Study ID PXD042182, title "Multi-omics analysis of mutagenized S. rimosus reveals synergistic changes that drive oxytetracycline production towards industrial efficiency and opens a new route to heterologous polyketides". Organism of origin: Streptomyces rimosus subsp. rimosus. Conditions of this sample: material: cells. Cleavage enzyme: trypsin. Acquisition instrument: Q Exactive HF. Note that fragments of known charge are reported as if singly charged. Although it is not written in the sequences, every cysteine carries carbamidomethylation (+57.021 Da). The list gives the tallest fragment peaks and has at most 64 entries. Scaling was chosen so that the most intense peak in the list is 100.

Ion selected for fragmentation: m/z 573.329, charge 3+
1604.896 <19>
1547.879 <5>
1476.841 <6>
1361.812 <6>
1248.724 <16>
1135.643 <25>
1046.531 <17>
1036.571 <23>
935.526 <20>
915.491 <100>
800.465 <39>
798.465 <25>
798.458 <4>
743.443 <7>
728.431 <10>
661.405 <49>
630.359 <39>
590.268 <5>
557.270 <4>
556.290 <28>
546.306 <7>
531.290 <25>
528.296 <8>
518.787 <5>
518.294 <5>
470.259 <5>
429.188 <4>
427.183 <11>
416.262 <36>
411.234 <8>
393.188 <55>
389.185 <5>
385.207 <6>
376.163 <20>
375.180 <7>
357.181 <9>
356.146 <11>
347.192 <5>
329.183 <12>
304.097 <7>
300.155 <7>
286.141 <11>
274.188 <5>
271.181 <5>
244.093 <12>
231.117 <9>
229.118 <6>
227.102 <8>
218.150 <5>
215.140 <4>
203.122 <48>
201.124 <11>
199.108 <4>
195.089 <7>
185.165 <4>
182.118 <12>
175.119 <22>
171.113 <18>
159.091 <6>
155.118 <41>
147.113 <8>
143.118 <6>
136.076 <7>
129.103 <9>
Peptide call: IGADLLVTHHPLYLR, 99%
Modified residues: none | Matched intensity: 31% | Bonds covered: 11 of 14 | Species: Streptomyces rimosus | Residues whose order the peaks leave open: P11-L14
Fragment assignments:
136.076,imm Y
143.118,a2
171.113,b2
175.119,y1
244.093,internal GAD
271.181,y2-NH3
300.155,internal ADL
329.183,a4
357.181,b4
470.259,b5
518.787,y8++
661.405,y5
798.465,y6
935.526,y7
1036.571,y8
1135.643,y9
1248.724,y10
1361.812,y11
1476.841,y12
1547.879,y13
1604.896,y14